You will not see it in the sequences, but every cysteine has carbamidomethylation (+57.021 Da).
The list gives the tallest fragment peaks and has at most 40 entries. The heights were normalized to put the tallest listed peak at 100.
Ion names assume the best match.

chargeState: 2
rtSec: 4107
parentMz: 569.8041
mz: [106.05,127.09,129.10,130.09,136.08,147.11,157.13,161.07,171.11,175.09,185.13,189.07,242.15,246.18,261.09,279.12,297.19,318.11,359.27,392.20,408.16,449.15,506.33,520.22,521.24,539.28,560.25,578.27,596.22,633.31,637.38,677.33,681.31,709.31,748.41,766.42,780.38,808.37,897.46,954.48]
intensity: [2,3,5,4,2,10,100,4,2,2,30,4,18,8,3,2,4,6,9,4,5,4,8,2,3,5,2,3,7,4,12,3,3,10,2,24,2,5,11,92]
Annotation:
147.11	y1+
246.18	y2+
359.27	y3+
506.33	y4+
637.38	y5+
766.42	y6+
897.46	y7+
954.48	y8+
185.13	b2+
242.15	b3+
129.10	y1-H2O+
130.09	y1-NH3+
748.41	y6-H2O+
157.13	a2+
161.07	internal-GM-CO
171.11	internal-LG
189.07	internal-GM
261.09	internal-ME
279.12	internal-MF
318.11	internal-GME
392.20	internal-MFL
408.16	internal-EMF
449.15	internal-GMEM
521.24	internal-EMFL
Proposed sequence: ALGMEMFLVK, high
Modifications: none; Formula: C52H87N11O13S2; Monoisotopic mass: 1137.5926 Da; Intensity explained: 86%; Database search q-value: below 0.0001

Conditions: The study covers Sulfurospirillum multivorans and Sulfurospirillum cavolei NBRC 109482. Recorded for this sample: material: cells; extract: crude extract, short SDS gel cleanup. Protease used: trypsin. Instrument: Orbitrap Fusion; fragmentation: HCD.